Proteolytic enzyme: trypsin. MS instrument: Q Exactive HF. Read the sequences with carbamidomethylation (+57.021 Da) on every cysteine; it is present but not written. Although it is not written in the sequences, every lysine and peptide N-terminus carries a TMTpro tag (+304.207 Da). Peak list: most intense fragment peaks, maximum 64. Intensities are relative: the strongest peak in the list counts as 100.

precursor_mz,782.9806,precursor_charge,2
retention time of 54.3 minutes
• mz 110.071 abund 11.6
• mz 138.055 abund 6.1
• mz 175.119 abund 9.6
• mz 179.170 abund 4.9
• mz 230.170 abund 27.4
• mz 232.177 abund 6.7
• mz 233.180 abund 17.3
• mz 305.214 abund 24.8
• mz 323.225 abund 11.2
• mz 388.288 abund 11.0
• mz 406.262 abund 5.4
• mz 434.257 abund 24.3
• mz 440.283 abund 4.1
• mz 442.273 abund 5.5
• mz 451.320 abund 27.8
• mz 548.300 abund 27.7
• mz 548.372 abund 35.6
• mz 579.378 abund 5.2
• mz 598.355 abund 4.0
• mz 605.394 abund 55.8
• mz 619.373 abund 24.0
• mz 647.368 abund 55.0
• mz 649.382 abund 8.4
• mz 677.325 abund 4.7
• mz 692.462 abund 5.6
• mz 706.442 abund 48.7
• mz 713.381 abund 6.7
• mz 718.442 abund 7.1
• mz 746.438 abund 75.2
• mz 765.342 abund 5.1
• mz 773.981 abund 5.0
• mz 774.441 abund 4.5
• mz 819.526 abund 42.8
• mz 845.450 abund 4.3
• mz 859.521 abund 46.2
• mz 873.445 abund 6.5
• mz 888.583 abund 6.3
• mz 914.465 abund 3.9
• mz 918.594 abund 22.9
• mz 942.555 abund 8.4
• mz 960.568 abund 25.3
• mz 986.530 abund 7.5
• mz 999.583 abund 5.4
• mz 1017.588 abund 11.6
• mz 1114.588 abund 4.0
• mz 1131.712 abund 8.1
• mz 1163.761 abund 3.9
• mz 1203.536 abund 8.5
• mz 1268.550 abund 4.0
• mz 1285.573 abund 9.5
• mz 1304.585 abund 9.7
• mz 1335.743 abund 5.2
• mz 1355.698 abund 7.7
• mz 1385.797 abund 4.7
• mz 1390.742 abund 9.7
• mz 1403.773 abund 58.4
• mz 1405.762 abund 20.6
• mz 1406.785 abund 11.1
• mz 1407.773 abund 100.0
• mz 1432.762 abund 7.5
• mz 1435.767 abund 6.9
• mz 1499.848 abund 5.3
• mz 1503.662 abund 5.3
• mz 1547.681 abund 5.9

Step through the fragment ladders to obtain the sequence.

The precursor's neutral mass is 1563.947 Da, given m/z 782.9806 and charge 2+.

Start at 19.018 (water plus a proton) and follow the y series from the C-terminus:
y1 451.320: +432.302 = K(+304.21)
y2 548.372: +97.052 = P
y3 605.394: +57.022 = G
y4 706.442: +101.048 = T
y5 819.526: +113.084 = L/I
y6 918.594: +99.068 = V
y8 1131.712: +213.118 = a gap that could be G + R, or N + V
Delta mass, final y ion to intact peptide (MH+): 433.24 = E with the terminal +304.21

The b series is read from the N-terminus and starts from a proton (1.007):
b1 434.257: +433.250 = E with the terminal +304.21
b2 548.300: +114.043 = N
b3 647.368: +99.068 = V
b4 746.438: +99.070 = V
b5 859.521: +113.083 = L/I
b6 960.568: +101.047 = T
b7 1017.588: +57.020 = G
From the last b ion to the whole peptide (MH+, less water): 529.36 = a gap that could be K(+304.21) + P

Peptide match ENVVLTGPK; calc. mass 1563.948 Da. These steps cannot tell L from I.

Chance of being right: 99%
Peak annotations: {"305.21": "intact tag", "406.26": "a1", "434.26": "b1", "451.32": "y1", "548.30": "b2", "548.37": "y2", "605.39": "y3", "619.37": "a3", "647.37": "b3", "706.44": "y4", "718.44": "a4", "746.44": "b4", "773.98": "p-H2O++", "819.53": "y5", "859.52": "b5", "918.59": "y6", "942.56": "b6-H2O", "960.57": "b6", "999.58": "b7-H2O", "1017.59": "b7", "1131.71": "y8"}